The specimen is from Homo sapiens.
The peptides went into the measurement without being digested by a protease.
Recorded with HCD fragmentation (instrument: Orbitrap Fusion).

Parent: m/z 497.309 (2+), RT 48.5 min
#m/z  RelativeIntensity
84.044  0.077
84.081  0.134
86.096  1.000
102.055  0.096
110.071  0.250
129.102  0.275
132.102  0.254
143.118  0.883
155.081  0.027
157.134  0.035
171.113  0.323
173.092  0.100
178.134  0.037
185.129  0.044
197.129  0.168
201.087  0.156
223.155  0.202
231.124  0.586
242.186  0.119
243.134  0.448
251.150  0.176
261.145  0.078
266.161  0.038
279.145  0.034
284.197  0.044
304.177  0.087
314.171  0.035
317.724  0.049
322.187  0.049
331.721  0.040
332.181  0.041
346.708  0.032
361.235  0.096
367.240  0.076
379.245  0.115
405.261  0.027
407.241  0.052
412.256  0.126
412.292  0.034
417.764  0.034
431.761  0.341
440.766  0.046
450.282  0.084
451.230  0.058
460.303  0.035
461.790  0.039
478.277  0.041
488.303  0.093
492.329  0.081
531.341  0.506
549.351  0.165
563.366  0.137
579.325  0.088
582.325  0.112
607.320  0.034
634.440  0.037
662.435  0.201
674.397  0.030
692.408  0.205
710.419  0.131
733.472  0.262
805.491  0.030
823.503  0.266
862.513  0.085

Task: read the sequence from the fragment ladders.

For the precursor at m/z 497.309 in charge state 2+, the neutral mass is 992.603 Da.

y series, read from the C-terminus, starting from water plus a proton (19.018):
y1 132.102: +113.084 = L/I
y2 261.145: +129.043 = E
y3 332.181: +71.036 = A
y5 582.325: +250.144 = a gap consistent with H + L/I
y6 710.419: +128.094 = K
y7 823.503: +113.084 = L/I
Delta mass, final y ion to intact peptide (MH+): 170.11 = a gap consistent with A + V, or G + L/I

b ladder as read from the N-terminus, with a proton (1.007) as the base:
b2 171.113: +170.106 = a gap consistent with A + V, or G + L/I
b3 284.197: +113.084 = L/I
b4 412.292: +128.095 = K
b5 549.351: +137.059 = H
b6 662.435: +113.084 = L/I
b7 733.472: +71.037 = A
b8 862.513: +129.041 = E
Taking water and the last b ion from MH+ leaves 113.09 = L/I

That gives (170.106 Da)LKHLAEL; these steps do not settle the rest. Read L as L or I.

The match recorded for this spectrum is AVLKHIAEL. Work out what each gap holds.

170.106 = AV (calculated 170.106)
Whole peptide: calculated 992.602 Da, measured 992.603.

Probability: 0.99
Peak annotations: [(86.096, "imm L/I"), (143.118, "a2"), (531.341, "b5-H2O"), (243.134, "y2-H2O"), (431.761, "b8++"), (171.113, "b2"), (823.503, "y7"), (733.472, "b7"), (132.102, "y1"), (110.071, "imm H"), (692.408, "y6-H2O"), (223.155, "int HI-CO"), (662.435, "b6"), (251.150, "int HI"), (549.351, "b5"), (201.087, "int AE"), (84.081, "imm K-NH3"), (710.419, "y6"), (412.256, "y7++"), (242.186, "int LK"), (379.245, "int LKH"), (582.325, "y5"), (173.092, "int AE-CO"), (102.055, "imm E"), (488.303, "prec-H2O++"), (862.513, "b8"), (450.282, "int KHIA"), (492.329, "int LKHI"), (261.145, "y2"), (84.044, "imm E-H2O"), (367.240, "b7++"), (451.230, "int HIAE"), (322.187, "int HIA"), (185.129, "int IA"), (284.197, "b3"), (332.181, "y3"), (331.721, "b6++"), (461.790, "y8++"), (266.161, "int KH"), (634.440, "a6"), (314.171, "y3-H2O"), (157.134, "int IA-CO"), (412.292, "b4"), (346.708, "y6-H2O++"), (805.491, "y7-H2O")]